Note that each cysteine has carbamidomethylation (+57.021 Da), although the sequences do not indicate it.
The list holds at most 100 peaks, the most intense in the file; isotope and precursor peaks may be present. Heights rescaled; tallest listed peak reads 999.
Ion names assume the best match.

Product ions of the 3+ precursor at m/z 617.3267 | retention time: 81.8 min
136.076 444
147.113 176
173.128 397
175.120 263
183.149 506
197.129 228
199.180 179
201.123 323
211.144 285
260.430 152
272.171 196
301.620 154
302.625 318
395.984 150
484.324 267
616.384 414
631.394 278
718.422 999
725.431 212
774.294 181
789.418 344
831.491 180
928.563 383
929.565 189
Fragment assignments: 718.42 (y6), 183.15 (internal PI-28), 136.08 (Y immonium), 173.13 (a2), 928.56 (y8), 201.12 (b2), 211.14 (internal PI), 631.39 (y5), 484.32 (y4), 175.12 (y1), 197.13 (internal VP), 272.17 (y2), 929.57 (y8 iso1)
Ranking:
  TVNDSYIEPISFIVPR, probability 90%
Precursor error: -2.1 ppm
Intensity explained: 66%
Organism: Aspergillus brasiliensis
Order taken from the database: T1-V2, N3-E8, P9-I10, I13-V14

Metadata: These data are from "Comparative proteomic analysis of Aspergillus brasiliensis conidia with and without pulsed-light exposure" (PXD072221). The specimen is from Aspergillus brasiliensis CBS 101740. Conditions of this sample: strain: CBS 101740; material: conidia; treatment: pulsed light; dose: 1.24 J/cm2. Digestion of the proteins employed trypsin. The instrument used was Q Exactive HF.